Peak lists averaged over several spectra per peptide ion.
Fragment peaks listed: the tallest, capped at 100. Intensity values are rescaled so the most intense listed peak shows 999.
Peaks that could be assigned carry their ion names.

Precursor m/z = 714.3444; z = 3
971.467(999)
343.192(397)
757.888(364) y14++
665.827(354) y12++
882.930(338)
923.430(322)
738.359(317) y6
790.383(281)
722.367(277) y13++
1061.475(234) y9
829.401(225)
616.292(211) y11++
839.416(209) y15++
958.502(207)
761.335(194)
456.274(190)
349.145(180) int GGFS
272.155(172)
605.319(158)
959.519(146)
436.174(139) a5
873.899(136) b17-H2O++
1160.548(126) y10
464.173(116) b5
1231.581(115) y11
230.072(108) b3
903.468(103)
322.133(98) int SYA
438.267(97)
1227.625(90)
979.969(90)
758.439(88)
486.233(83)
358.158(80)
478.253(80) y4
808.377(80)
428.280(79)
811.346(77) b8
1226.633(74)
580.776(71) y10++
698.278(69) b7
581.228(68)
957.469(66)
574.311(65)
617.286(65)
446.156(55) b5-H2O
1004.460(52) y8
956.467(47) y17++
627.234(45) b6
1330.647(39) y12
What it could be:
* N(+0.98)GGFSYAIVAVGEHPYTETK (prob. 0.99)
Modified residues: deamidation on N1
Formula: C97H141N23O32
Monoisotopic mass: 2140.0113 Da
Matched intensity: 43%
Cleavages seen: 11 of 19
Order taken from the database: N1-G3, F4-S5, E13-H14, P15-Y16, T17-K20

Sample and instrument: Species of origin: Zea mays. Precursor fragmentation: CID.